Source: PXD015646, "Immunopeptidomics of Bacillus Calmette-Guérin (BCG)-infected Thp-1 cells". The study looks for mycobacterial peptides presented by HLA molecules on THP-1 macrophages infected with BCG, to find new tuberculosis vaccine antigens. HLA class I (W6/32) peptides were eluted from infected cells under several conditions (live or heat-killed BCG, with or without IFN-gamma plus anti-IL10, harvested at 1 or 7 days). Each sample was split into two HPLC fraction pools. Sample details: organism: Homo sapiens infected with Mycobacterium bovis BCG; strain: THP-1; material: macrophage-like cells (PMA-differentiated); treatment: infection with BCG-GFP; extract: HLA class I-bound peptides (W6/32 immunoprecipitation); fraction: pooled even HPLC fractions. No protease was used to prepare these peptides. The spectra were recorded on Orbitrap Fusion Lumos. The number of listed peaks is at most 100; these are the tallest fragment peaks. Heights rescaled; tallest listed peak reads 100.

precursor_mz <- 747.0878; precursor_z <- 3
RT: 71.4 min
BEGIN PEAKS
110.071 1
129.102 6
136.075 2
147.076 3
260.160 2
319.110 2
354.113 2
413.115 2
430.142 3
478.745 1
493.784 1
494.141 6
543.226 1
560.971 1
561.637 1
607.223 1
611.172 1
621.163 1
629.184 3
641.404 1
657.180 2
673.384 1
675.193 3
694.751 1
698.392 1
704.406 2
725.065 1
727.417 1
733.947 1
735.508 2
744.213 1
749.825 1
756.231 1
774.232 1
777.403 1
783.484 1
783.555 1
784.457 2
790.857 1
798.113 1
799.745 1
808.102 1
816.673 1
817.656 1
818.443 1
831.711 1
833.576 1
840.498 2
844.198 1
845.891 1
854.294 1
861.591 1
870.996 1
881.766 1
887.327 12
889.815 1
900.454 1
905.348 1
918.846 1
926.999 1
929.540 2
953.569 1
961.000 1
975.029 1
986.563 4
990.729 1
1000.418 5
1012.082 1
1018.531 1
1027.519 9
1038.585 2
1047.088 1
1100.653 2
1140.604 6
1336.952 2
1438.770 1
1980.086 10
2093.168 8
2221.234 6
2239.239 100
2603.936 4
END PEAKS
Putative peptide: ESPERPFLAILGGAKVADKIQ
Posterior probability: 99%
Modifications: none; Formula: C101H167N27O30; Calculated monoisotopic mass: 2238.2372 Da; Error: +1.9 ppm; Source protein: Phosphoglycerate kinase 1 (PGK1, P00558); Residues the ladder does not order: E1-S2, P3-L8, G13-A14, V16-K19
Peak annotations:
2239.239	parent+
1980.086	b19+
1027.519	b9+
2093.168	b20+
1140.604	b10+
986.563	y10+
147.076	y1+
784.457	y7-NH3+
260.160	y2+
1038.585	b20-NH3++
929.540	y9+
1047.088	b20++
1438.770	b14+
1012.082	y19++
673.384	y6+
478.745	b8++
493.784	y10++